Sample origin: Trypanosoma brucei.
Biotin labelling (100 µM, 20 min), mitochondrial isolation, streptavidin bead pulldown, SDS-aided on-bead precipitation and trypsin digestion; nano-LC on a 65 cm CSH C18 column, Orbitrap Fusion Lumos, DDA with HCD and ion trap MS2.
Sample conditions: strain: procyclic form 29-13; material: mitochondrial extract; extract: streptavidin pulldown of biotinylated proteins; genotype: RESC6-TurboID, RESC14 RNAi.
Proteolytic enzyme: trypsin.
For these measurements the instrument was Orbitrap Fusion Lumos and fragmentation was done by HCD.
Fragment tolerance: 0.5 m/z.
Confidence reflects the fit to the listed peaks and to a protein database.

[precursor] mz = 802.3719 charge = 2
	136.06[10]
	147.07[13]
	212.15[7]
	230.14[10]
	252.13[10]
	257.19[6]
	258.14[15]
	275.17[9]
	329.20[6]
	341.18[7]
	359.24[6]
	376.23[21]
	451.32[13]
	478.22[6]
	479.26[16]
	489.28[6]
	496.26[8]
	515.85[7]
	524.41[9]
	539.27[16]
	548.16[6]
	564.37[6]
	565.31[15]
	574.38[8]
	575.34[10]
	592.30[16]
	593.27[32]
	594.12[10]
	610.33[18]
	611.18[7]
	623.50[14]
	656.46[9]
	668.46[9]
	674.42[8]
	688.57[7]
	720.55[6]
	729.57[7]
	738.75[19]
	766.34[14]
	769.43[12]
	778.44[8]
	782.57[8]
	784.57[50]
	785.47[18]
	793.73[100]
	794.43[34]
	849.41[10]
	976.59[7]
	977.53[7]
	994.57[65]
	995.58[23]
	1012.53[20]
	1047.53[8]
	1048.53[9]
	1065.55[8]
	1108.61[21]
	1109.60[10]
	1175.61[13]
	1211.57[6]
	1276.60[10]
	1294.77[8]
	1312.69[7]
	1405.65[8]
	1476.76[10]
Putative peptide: QTEHNPQTEYTQK, 0.99
Precursor error: +1.1 ppm; Matched intensity: 59%; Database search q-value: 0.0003; Taxon: Trypanosoma brucei; Measured neutral mass: 1602.729 Da
Ions assigned: immonium Y (136.06), y(1) (147.07), b(2)-H2O (212.15), b(2) (230.14), y(2)-H2O (257.19), y(2)-NH3 (258.14), y(2) (275.17), b(3)-H2O (341.18), y(3) (376.23), b(4)-H2O (478.22), b(4)-NH3 (479.26), b(4) (496.26), y(4) (539.27), b(5)-H2O (592.30), b(5)-NH3 (593.27), b(5)-NH3 isotope (594.12), b(5) (610.33), b(5) isotope (611.18), y(10)^2 (623.50), y(5) (668.46), y(6) (769.43), parent-H2O^2 (793.73), y(8)-H2O (976.59), y(8) (994.57), y(8) isotope (995.58), b(9)-H2O (1047.53), b(9)-NH3 (1048.53), b(9) (1065.55), y(9) (1108.61), y(9) isotope (1109.60), b(10)-NH3 (1211.57), b(11)-NH3 (1312.69)